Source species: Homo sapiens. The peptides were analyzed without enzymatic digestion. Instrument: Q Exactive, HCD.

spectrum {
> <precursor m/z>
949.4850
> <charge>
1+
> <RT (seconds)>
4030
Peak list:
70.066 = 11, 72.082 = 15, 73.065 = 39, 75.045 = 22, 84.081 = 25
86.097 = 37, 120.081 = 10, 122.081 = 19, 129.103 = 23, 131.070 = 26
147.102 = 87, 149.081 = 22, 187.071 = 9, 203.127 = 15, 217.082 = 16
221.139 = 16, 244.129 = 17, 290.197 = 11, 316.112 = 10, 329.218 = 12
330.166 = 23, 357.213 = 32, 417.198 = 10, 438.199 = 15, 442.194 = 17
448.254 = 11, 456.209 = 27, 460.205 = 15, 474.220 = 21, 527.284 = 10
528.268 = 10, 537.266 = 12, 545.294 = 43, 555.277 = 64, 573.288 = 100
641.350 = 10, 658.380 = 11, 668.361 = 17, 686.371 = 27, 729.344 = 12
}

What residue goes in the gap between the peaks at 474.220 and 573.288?
The match is valine (V): gap 99.068, residue mass 99.068.

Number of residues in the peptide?
Length: 10 residues.

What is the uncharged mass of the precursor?
948.478 Da, found by subtracting 1.00728 from the m/z and multiplying the difference by 1.

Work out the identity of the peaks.
217.082 [b2 +SE] | 330.166 [b3 +L] | 417.198 [b4 +S] | 474.220 [b5 +G] | 573.288 [b6 +V] | 686.371 [b7 +I] | 456.209 [b5-H2O] | 555.277 [b6-H2O] | 668.361 [b7-H2O] | 545.294 [a6] | 658.380 [a7] | 244.129 [internal SGV] | 357.213 [internal LSGV] | 72.082 [immonium V] | 86.097 [immonium L/I]

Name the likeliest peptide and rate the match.
SELSGVISSA
Estimated confidence: 99%
Other possibilities: none

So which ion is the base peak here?
Ion b6 is the peak at m/z 573.288: the first 6 residues (SELSGV), charge 1+.

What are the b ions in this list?
b2, b3, b4, b5, b6 and b7.

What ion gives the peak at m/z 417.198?
m/z 417.198 = b4; the first 4 residues (SELS), charge 1+.

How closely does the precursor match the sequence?
From the calculated m/z, 949.4837, an error of +1.4 ppm follows.